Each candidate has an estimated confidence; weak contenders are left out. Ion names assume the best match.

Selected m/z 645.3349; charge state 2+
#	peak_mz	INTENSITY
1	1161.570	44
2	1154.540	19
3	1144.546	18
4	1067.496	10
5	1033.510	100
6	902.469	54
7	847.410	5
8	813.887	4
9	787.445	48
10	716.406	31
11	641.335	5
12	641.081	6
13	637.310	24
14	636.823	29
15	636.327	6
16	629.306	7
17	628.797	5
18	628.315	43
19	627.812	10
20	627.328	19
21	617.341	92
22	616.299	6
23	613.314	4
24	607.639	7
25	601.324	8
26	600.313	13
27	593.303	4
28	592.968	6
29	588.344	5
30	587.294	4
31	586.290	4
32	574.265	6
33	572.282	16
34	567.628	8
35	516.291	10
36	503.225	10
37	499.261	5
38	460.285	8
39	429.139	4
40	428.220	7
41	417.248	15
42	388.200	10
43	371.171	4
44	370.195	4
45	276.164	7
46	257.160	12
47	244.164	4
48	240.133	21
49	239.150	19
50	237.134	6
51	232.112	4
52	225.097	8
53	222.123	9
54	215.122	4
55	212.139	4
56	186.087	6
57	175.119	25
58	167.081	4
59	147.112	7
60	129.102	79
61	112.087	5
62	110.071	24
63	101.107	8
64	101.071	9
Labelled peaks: {"y1": 175.119, "y2": 276.164, "y4": 460.285, "y5": 588.344, "y7": 716.406, "y8": 787.445, "y9": 902.469, "y10": 1033.510, "y11": 1161.570, "b2": 257.160, "b3": 388.200, "b4": 503.225, "b5": 574.265, "y11-NH3": 1144.546, "y11-H2O++": 572.282, "b2-H2O": 239.150, "b2-NH3": 240.133, "b3-H2O": 370.195, "b3-NH3": 371.171, "a1": 101.107, "precursor-H2O++": 636.327, "precursor-NH3++": 636.823, "internal GQ": 186.087, "Imm-Q": 101.071, "Imm-R-NH3": 112.087}
Hits: {"KQMDAAGQALTR": 0.99}
Modified residues: none
Formula: C52H92N18O18S
Calculated monoisotopic mass: 1288.6558 Da
Precursor error: -0.4 ppm
Matched intensity: 50%
Cleavages seen: 9 of 11
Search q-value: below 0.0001
Source protein: DNA repair protein RecN (Amuc_0877, B2UQH5)
Residues: 356-367
Organism: Akkermansia muciniphila
Order not fixed by the main ion series: A6-G7, A9-L10

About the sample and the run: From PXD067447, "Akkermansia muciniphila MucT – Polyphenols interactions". Species sampled: Akkermansia muciniphila ATCC BAA-835. Sample conditions: strain: MucT (ATCC BAA-835); material: cells; medium: basal medium; treatment: vehicle control; time: 12 h. Digestion of the proteins employed trypsin. Note that the data were acquired on Orbitrap Exploris 480 with HCD fragmentation.